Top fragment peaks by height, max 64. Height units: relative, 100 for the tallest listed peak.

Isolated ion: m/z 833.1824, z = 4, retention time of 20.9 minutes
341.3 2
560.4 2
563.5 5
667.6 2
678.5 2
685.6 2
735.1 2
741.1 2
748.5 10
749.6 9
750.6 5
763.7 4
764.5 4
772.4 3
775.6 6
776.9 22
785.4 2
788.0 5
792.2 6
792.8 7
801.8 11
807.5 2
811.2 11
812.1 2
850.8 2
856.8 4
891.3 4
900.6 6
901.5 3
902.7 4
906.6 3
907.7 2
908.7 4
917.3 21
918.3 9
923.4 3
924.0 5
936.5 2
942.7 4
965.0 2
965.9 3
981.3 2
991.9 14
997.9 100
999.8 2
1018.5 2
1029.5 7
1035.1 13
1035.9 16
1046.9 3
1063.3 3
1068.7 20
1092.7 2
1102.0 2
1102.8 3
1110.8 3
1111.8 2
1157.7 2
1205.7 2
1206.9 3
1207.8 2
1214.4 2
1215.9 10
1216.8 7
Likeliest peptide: KVLPGMHHPIQMKPADSEKNNAVEDRKLF
Match confidence: confident, 99%
Could also be: none in contention
Monoisotopic mass: 3328.7173 Da | From protein: CUGBP Elav-like family member 1 (CELF1, Q92879) | Taxon: Homo sapiens | Precursor neutral mass: 3328.700 Da | Residues whose order the peaks leave open: K1-V2, P4-H7, P9-Q11, P14-D16, S17-K19, N20-A22, R26-F29
Labelled peaks: 341.3 -> b3; 563.5 -> y4; 678.5 -> y5; 685.6 -> b12++; 763.7 -> b7; 807.5 -> y6; 811.2 -> y21+++; 891.3 -> b16++; 900.6 -> b8; 901.5 -> b8 13C; 906.6 -> y7; 917.3 -> y16++; 981.3 -> y17++; 1035.1 -> y27+++; 1046.9 -> y18++; 1063.3 -> b19++; 1215.9 -> y21++

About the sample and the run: Material from Homo sapiens was analysed. Experimental condition: strain: MCF-10A; material: cells, GFP-CELF1 immunoprecipitate gel band; genotype: overexpression of GFP-tagged wild-type CELF1; extract: chymotrypsin digest. Digestion: chymotrypsin. Instrument: Orbitrap Fusion Lumos, CID. Fragment masses are of low resolution, good to about 0.5 m/z.